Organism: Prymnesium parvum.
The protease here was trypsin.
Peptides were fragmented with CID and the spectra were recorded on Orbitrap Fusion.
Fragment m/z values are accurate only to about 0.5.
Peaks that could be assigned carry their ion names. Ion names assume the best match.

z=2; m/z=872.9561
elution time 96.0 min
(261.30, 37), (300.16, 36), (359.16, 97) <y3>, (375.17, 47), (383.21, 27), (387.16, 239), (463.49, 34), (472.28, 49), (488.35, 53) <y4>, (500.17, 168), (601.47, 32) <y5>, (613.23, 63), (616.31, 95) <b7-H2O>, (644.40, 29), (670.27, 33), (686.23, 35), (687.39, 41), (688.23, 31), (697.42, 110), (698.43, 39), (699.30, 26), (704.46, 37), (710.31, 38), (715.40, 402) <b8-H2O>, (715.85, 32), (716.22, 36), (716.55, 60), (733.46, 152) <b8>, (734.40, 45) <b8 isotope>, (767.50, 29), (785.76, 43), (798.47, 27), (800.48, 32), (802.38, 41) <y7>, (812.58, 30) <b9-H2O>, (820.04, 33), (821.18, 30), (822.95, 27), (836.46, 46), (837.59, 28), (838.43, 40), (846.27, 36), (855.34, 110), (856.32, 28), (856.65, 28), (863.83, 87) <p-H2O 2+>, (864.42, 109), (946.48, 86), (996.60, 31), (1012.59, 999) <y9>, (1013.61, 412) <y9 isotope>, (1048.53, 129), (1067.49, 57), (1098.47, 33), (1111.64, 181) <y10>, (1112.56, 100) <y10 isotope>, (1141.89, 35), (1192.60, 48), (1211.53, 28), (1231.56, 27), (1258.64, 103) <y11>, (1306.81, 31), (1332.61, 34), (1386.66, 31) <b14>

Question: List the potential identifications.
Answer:
* ATLGGSFVPLNSLESPR	99%

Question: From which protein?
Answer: Solute carrier family 40 protein (AB1Y20_021690, A0AB34JJ00), residues 132 to 148.

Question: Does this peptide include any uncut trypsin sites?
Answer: None present.

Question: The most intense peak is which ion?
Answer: Peak at m/z 1012.59, assigned y9: the last 9 residues (PLNSLESPR), charge 1+.